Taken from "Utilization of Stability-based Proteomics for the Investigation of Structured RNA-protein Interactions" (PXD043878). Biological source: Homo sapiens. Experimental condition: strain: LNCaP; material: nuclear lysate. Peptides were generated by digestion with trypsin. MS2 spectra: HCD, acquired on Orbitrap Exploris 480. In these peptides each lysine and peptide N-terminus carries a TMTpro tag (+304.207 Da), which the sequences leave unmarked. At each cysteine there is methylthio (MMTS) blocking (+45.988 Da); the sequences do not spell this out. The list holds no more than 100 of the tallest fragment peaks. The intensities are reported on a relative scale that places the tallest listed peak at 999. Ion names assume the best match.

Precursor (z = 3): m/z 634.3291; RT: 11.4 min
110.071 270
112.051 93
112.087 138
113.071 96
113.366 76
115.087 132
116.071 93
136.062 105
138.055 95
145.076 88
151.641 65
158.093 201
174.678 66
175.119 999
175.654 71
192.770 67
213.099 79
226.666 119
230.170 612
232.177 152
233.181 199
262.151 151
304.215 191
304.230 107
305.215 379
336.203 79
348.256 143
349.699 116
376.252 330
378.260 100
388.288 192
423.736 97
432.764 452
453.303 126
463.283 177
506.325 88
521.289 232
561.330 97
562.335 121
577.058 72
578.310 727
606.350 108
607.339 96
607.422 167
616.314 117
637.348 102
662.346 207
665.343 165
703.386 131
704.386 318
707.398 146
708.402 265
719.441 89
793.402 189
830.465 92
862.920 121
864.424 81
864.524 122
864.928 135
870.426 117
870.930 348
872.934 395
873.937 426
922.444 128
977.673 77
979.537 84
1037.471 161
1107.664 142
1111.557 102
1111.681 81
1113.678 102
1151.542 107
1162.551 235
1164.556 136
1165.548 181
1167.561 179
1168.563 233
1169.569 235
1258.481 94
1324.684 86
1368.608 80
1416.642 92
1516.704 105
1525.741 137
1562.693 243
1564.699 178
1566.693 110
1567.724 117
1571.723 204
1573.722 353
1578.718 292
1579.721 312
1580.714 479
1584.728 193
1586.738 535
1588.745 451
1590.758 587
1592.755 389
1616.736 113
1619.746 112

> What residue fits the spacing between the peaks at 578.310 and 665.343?
The match is serine (S): gap 87.033, residue mass 87.032.

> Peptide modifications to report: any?
None.

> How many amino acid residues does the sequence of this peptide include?
11 amino acid residues.

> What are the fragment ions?
y1 +R at 175.119, y2 +K at 607.422, y2++ at 304.215, y4 +QE at 864.524, y4++ at 432.764, y8++ at 662.346, y10 +SD at 1525.741, b1 +A at 376.252, b2 +S at 463.283, b3 +D at 578.310, b4 +S at 665.343, b5 +Q at 793.402, b6 +E at 922.444, b7 +D at 1037.471, y1-NH3 at 158.093, y3-NH3 at 719.441, a1 at 348.256, a4 at 637.348, immonium R-NH3 at 112.087, cleaved tag at 305.215

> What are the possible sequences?
ASDSQEDQEKR [99%]